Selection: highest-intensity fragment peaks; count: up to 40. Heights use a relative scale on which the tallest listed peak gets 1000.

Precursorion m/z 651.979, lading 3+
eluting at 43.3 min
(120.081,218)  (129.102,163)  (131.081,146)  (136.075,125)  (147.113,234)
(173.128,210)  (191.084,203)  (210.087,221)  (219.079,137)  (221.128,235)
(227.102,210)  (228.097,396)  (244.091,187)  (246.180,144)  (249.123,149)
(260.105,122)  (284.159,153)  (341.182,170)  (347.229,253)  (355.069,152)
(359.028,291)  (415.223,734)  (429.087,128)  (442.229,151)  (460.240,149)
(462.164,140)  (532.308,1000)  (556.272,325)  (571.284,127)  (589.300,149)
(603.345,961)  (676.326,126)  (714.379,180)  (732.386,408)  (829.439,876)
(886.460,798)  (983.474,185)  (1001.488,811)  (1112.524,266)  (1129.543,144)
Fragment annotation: y1+ +K 147.113, y2+ +V 246.180, y3+ +T 347.229, y5+ +GQ 532.308, y6+ +A 603.345, y7+ +E 732.386, y8+ +P 829.439, y8++ 415.223, y9+ +G 886.460, y10+ +D 1001.488, y11+ +Q 1129.543, b5+ 460.240, y1-H2O+ 129.102, y7-H2O+ 714.379, y10-H2O+ 983.474, y11-NH3+ 1112.524, y11-H2O++ 556.272, b3-H2O+ 228.097, b4-H2O+ 341.182, b5-H2O+ 442.229, b6-H2O+ 589.300, b7-H2O+ 676.326, a2+ 131.081, internal SM-CO 191.084, internal SM 219.079, internal TF-CO 221.128, internal PE 227.102, internal QD 244.091, internal TF 249.123, internal MQ 260.105, internal SMQD 462.164, F immonium 120.081
ID: GTSLTFSMQDGPEAGQTVK
Confidence in the match: very high
Explained intensity: 88%; Backbone bonds with an ion: 11 of 18; Protein match: Bis(5'-adenosyl)-triphosphatase (FHIT, P49789); Organism: Homo sapiens; Measured neutral mass: 1952.915 Da

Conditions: Source organism: Homo sapiens. MS2 fragmentation method: HCD.